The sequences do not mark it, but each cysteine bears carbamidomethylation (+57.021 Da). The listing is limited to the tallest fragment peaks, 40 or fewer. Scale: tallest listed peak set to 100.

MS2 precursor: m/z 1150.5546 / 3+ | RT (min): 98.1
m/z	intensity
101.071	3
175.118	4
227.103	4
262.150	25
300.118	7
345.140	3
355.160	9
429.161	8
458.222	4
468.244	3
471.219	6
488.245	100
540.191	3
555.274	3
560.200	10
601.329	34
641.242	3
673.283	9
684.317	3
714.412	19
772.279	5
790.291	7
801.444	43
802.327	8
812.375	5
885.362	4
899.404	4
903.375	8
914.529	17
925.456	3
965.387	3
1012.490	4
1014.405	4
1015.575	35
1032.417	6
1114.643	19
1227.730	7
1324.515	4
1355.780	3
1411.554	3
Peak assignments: 175.118 = y_1, 262.150 = y_2, 488.245 = y_4, 601.329 = y_5, 714.412 = y_6, 801.444 = y_7, 914.529 = y_8, 1015.575 = y_9, 1114.643 = y_10, 1227.730 = y_11, 1355.780 = y_12, 790.291 = b_7, 903.375 = b_8, 1032.417 = b_9, 1324.515 = b_11, 1411.554 = b_12, 471.219 = y_4-NH3, 641.242 = b_6-H2O, 772.279 = b_7-H2O, 885.362 = b_8-H2O, 1014.405 = b_9-H2O, 227.103 = EP internal, 300.118 = PSD internal, 345.140 = SEQ internal, 355.160 = PEQ internal, 429.161 = EPSD internal, 458.222 = EQLS internal, 468.244 = PEQL internal, 555.274 = PEQLS internal, 560.200 = PSDEM internal, 673.283 = PSDEMI internal, 684.317 = PEQLSE internal, 101.071 = imm. Q
Sequence: TEPSDEMIEYESPEQLSEQLVTLSLLPESR, 99%
PTMs: none | Formula: C148H237N35O57S | Mass error: -0.7 ppm | Intensity explained: 93% | Bonds covered: 16 of 29 | Protein match: WD repeat domain 36 (Wdr36, Q3TAQ9) | Order not fixed by the main ion series: T1-M7, Y10-E11, P13-E18, P27-E28

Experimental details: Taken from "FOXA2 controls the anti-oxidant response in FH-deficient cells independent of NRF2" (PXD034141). Taxon: Mus musculus. Conditions of this sample: strain: Fh1-/- clone 1 cell line; material: cells; genotype: Fh1 knockout; time: 48 hours culture; extract: RIME immunoprecipitation, on-bead tryptic digest. Enzyme: trypsin. Setup: Q Exactive HF, HCD.